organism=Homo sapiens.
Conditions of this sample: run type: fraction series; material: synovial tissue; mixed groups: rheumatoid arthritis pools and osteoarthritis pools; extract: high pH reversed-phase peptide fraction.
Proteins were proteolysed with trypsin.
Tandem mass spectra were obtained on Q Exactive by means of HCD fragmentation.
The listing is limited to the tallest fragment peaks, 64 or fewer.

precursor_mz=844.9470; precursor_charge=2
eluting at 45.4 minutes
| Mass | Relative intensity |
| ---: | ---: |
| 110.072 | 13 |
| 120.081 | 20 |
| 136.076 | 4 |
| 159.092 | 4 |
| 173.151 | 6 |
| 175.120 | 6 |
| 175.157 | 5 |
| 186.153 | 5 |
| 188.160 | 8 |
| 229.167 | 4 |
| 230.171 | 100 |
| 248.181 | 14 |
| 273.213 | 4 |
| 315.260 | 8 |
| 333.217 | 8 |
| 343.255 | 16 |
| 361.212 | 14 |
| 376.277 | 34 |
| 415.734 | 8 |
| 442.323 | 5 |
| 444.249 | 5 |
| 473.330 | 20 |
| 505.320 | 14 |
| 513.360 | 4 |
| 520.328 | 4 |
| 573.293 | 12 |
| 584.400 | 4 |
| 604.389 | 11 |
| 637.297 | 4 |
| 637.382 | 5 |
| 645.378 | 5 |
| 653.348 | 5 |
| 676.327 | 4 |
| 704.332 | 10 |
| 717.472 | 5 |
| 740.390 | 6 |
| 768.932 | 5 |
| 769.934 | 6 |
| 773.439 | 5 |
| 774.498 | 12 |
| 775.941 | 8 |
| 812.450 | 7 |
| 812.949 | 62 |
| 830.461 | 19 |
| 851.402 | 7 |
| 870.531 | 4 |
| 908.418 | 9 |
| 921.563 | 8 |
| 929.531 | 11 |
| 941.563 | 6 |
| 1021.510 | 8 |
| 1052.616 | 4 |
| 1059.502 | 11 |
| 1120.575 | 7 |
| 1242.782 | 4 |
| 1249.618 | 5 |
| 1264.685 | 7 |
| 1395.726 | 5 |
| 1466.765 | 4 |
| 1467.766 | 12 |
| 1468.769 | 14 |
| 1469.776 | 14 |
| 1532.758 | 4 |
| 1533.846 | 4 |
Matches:
#1 [TMT6plex]-MM[Oxidation]EMFGLVEK[TMT6plex] (confidence 95%)
Molecular formula: C69[13C]8H127N13[15N]2O20S3
Calculated monoisotopic mass: 1687.8753 Da
Share of listed intensity explained: 55%
Bonds covered: 8 of 9
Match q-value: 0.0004
Protein: Collagen alpha-1(XIV) chain (COL14A1, Q05707)
Position in protein: 1232-1241
Organism: Homo sapiens
Observed mass: 1687.879 Da
Order not fixed by the main ion series: M2-E3
Interpreted peaks:
376.277 y_1
505.320 y_2
604.389 y_3
717.472 y_4
774.498 y_5
921.563 y_6
1052.616 y_7
361.212 b_1
637.297 b_3
1264.685 y_9-CH4SO
444.249 b_2-CH4SO
573.293 b_3-CH4SO
704.332 b_4-CH4SO
851.402 b_5-CH4SO
908.418 b_6-CH4SO
1021.510 b_7-CH4SO
1120.575 b_8-CH4SO
1249.618 b_9-CH4SO
333.217 a_1
812.949 precursor-CH4SO 2+
120.081 F immonium
230.171 intact tag